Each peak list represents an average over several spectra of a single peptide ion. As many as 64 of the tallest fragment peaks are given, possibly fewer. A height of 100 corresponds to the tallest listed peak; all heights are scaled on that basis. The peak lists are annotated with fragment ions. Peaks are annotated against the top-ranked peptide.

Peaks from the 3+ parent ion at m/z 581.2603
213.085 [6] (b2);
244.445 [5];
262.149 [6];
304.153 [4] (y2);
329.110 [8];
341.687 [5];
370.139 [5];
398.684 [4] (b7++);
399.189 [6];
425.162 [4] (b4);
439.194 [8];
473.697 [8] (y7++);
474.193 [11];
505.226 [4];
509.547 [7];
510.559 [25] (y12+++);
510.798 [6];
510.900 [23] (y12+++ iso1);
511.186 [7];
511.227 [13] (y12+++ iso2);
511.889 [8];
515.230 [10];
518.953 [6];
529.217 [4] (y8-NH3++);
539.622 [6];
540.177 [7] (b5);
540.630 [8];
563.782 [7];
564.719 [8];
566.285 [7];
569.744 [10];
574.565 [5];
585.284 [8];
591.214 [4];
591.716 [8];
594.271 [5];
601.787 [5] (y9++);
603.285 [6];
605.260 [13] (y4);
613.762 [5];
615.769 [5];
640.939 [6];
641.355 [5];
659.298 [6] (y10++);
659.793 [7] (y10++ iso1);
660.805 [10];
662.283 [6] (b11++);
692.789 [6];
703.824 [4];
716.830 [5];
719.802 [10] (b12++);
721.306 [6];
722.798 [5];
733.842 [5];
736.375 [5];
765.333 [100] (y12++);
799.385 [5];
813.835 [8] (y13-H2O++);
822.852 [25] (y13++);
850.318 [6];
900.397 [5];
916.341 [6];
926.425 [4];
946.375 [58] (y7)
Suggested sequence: PDPDDKKPEDWDER, probability 0.99
Chemical formula: C74H108N20O29; Bond coverage: 8 of 13; Stretches of unproven order: P3-D4, P8-D10, E13-R14

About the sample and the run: Species sampled: Zea mays. Peptide fragmentation: CID.